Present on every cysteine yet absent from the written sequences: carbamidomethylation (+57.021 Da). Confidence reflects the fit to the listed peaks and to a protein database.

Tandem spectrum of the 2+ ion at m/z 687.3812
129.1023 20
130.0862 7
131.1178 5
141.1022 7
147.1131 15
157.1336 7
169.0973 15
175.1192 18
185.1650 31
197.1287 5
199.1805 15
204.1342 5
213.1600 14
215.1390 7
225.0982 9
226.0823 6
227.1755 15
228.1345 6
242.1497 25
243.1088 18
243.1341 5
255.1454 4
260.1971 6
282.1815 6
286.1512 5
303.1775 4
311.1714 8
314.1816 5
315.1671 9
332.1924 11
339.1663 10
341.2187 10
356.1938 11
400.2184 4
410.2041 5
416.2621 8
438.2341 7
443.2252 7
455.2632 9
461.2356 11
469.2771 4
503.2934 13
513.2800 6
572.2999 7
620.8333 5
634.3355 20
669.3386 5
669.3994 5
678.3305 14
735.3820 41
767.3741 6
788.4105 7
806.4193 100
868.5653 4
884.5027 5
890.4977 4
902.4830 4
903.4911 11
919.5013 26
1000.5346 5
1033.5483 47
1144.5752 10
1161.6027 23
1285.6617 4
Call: VLQNIATMSIQR
Assignment confidence: high, 99%
Formula: C58H104N18O18S
Error: -1.3 ppm
Explained intensity: 61%
Bonds covered: 10 of 11
Protein: AP-3 complex subunit beta-1 (AP3B1, O00203)
Protein positions: 353-364
Taxon: Homo sapiens
Fragment ions:
129.1023 20 unassigned
130.0862 7 unassigned
131.1178 5 unassigned
141.1022 7 unassigned
147.1131 15 unassigned
157.1336 7 unassigned
169.0973 15 unassigned
175.1192 18 y1
185.1650 31 a2
197.1287 5 unassigned
199.1805 15 unassigned
204.1342 5 unassigned
213.1600 14 b2
215.1390 7 unassigned
225.0982 9 unassigned
226.0823 6 unassigned
227.1755 15 unassigned
228.1345 6 int. NI
242.1497 25 int. LQ
243.1088 18 int. QN
243.1341 5 unassigned
255.1454 4 unassigned
260.1971 6 unassigned
282.1815 6 unassigned
286.1512 5 y2-NH3
303.1775 4 y2
311.1714 8 unassigned
314.1816 5 unassigned
315.1671 9 unassigned
332.1924 11 unassigned
339.1663 10 unassigned
341.2187 10 b3
356.1938 11 int. LQN
400.2184 4 int. NIAT
410.2041 5 unassigned
416.2621 8 y3
438.2341 7 b4-NH3
443.2252 7 unassigned
455.2632 9 b4
461.2356 11 unassigned
469.2771 4 int. LQNI
503.2934 13 y4
513.2800 6 unassigned
572.2999 7 y10-H2O(2+)
620.8333 5 unassigned
634.3355 20 y5
669.3386 5 unassigned
669.3994 5 unassigned
678.3305 14 unassigned
735.3820 41 y6
767.3741 6 unassigned
788.4105 7 y7-H2O
806.4193 100 y7
868.5653 4 unassigned
884.5027 5 unassigned
890.4977 4 unassigned
902.4830 4 y8-NH3
903.4911 11 unassigned
919.5013 26 y8
1000.5346 5 unassigned
1033.5483 47 y9
1144.5752 10 y10-NH3
1161.6027 23 y10
1285.6617 4 unassigned

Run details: Organism of origin: Homo sapiens. Fragmentation type: HCD.